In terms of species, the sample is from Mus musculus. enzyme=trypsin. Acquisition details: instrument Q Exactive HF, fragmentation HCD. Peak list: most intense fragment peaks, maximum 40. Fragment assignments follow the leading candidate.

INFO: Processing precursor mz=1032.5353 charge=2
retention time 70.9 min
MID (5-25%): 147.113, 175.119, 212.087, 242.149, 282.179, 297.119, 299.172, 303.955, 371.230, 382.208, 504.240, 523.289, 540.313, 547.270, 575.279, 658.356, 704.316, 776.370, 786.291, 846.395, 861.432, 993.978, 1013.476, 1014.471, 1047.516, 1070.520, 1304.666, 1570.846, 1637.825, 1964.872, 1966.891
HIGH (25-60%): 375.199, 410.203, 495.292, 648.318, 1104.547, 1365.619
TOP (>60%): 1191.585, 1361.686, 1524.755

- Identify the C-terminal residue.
  That is lysine (K).

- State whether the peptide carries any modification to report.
  No modification to report.

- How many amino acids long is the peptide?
  Number of residues: 21.

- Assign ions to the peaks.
  147.11 [y1 +K], 547.27 [y5], 648.32 [y6 +T], 861.43 [y8 +NV], 1047.52 [y10 +SV], 1191.59 [y12 +SG], 1304.67 [y13 +I], 1361.69 [y14 +G], 1524.76 [y15 +Y], 1637.83 [y16 +L], 242.15 [b3 +AGL], 540.31 [b6 +ANL], 410.20 [b5-NH3], 523.29 [b6-NH3], 299.17 [int(LAN)]

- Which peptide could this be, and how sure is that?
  {"AGLANLYGISGSVNVTGDEVK": "99%"}

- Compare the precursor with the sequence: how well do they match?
  The deviation from the calculated m/z of 1032.5340 is +1.2 ppm.